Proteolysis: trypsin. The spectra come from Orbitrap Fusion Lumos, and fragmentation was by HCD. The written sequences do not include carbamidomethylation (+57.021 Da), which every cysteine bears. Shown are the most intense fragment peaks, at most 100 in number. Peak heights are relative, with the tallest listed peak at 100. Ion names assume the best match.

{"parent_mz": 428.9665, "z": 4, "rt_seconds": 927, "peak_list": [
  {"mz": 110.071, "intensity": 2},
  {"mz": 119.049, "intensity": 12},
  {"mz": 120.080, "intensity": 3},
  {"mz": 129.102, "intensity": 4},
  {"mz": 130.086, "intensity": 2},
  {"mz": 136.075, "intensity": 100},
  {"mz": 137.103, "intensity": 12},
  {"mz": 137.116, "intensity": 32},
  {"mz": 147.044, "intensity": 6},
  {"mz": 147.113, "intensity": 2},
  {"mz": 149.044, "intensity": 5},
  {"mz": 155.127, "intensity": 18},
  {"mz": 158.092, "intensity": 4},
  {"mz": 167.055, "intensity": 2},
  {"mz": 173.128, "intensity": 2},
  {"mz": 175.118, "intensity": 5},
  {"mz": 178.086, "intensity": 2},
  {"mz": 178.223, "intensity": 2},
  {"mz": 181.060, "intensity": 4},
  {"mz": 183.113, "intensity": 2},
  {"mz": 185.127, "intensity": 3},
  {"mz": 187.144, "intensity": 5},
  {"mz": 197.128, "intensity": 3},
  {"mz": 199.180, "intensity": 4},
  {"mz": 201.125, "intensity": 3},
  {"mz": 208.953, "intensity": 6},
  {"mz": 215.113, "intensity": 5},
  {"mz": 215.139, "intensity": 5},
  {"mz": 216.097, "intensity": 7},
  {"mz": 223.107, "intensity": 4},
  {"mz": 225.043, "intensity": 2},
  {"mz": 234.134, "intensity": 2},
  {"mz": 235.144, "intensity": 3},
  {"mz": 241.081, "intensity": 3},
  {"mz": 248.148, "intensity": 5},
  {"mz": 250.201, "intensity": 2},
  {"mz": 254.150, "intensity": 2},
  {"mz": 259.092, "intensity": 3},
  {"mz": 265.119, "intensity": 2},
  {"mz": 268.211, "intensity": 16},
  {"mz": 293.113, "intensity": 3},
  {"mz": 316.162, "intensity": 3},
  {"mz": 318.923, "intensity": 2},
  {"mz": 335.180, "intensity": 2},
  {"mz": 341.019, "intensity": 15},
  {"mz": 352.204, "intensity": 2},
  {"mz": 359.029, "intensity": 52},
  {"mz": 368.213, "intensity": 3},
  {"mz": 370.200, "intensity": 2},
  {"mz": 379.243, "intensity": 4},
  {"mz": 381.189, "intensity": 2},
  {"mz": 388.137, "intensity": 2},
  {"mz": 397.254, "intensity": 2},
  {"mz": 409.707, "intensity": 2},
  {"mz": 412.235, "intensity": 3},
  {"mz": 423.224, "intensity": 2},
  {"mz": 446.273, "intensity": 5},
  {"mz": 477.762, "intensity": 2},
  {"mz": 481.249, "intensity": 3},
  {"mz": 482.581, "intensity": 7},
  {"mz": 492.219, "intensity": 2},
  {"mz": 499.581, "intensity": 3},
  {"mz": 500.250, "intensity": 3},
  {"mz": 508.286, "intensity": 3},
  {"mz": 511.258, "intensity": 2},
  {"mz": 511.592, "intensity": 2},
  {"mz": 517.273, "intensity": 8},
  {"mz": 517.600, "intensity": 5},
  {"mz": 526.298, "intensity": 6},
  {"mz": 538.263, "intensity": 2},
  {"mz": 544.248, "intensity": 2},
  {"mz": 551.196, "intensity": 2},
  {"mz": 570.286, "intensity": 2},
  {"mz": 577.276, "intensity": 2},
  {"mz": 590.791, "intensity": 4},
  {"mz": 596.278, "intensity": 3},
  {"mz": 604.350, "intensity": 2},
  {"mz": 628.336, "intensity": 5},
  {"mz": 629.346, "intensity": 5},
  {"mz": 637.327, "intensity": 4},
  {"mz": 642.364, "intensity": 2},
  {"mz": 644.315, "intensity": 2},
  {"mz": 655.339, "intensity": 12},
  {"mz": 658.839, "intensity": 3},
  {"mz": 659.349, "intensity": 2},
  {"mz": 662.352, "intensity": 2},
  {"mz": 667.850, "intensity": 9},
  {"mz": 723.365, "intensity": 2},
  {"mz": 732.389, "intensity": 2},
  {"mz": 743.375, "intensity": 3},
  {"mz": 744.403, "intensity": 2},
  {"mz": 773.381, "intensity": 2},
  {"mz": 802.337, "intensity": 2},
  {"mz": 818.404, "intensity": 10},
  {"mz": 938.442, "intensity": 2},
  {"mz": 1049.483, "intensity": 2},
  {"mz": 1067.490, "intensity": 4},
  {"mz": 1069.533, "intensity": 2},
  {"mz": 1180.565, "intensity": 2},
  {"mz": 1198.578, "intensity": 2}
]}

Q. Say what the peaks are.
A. immonium Y (136.075), y1-H2O (137.116), y1 (155.127), y2 (268.211), y5 (655.339), y6 (818.404), y10++ (667.850), y12+++ (517.273), y4 (526.298), a2 (223.107), y3-H2O (379.243), y5-H2O (637.327), y9-H2O++ (590.791), y10-H2O++ (658.839), internal SQK(+8)E (481.249), y4-H2O (508.286), y2-H2O (250.201), y8 (1069.533), internal K(+8)ED (381.189), internal EEE (388.137), y11-NH3++ (723.365), y9-H2O (1180.565), y3 (397.254), y9 (1198.578), internal YEEE (551.196), y6++ (409.707), internal EDK(+8)Y (544.248), b5 (644.315), y7++ (477.762)

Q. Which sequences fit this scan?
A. {"YSQK(+8)EDK(+8)YEEEIK(+8)": "99%"}

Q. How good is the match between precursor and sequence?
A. Calculation gives m/z 428.9664, hence an error of +0.1 ppm.

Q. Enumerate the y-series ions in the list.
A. y1, y2, y3, y4, y5, y6, y7, y8, y9, y10 and y12.

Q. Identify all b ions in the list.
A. b5.

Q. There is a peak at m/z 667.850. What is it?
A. m/z 667.850 is assigned as y10++, that is, the last 10 residues (KEDKYEEEIK), charge 2+.